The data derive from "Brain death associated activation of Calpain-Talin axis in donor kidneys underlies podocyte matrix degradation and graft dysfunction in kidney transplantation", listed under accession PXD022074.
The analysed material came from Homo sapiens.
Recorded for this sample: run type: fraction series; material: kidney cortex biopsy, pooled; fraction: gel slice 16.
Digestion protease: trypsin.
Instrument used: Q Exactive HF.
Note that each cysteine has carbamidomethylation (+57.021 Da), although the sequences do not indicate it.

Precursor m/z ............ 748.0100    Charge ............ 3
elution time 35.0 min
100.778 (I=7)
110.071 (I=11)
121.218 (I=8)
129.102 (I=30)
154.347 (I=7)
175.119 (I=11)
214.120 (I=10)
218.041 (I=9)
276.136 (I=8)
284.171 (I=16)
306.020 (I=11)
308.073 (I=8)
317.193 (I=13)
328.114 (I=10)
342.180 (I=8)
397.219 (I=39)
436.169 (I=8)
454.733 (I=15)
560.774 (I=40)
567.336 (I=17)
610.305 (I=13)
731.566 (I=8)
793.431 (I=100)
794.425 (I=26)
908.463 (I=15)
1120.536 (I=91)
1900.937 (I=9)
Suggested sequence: VNQDM[Oxidation]CMKVPDDPEHLAAR
Confidence: tentative, 60%
Close rivals: VNQDMCM[Oxidation]KVPDDPEHLAAR (tentative, 40%)
Protein: Lambda-crystallin homolog (CRYL1, Q9Y2S2)
Protein positions: 280-298
Precursor neutral mass: 2241.008 Da
Peak identities (first sequence):
793.431,y7
1120.536,y10
560.774,y10++
397.219,y7++
567.336,y5
284.171,y5++
908.463,y8
454.733,y8++
317.193,y3
610.305,y11++
175.119,y1
110.071,imm H
214.120,b2
328.114,internal PDD
308.073,internal M[Oxidation]C
342.180,b3